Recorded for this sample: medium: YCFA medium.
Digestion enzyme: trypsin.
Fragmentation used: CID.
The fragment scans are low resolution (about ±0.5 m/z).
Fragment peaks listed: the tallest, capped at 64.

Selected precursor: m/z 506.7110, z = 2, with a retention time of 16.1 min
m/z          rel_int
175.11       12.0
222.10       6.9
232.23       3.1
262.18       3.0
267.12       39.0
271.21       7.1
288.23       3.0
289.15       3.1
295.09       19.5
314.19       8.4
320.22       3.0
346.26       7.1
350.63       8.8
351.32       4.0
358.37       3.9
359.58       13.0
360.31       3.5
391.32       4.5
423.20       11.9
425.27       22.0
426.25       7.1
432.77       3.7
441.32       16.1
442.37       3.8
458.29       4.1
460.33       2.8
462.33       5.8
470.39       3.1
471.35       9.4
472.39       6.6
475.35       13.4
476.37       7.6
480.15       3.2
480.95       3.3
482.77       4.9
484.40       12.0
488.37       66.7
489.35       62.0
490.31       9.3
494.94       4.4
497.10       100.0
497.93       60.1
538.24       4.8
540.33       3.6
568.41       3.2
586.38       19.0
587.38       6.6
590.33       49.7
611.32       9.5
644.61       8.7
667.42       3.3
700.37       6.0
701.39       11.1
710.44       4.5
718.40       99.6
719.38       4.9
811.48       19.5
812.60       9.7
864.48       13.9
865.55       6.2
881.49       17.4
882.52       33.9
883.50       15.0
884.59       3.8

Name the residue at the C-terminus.
Arginine, written R.

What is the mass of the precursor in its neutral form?
1011.407 Da, found by subtracting 1.00728 from the m/z and multiplying the difference by 2.

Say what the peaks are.
175.11	y_1+
232.23	y_2+
346.26	y_3+
475.35	y_4+
590.33	y_5+
718.40	y_6+
881.49	y_7+
441.32	y_7++
295.09	b_2+
423.20	b_3+
538.24	b_4+
667.42	b_5+
458.29	y_4-NH3+
700.37	y_6-H2O+
701.39	y_6-NH3+
864.48	y_7-NH3+
267.12	a_2+
719.38	y_6+ isotope
865.55	y_7-NH3+ isotope

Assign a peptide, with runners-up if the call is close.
{"MYQDENGR": "high, 99%"}

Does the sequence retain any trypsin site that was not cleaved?
Count: 0.

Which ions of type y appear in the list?
y1, y2, y3, y4, y5, y6 and y7.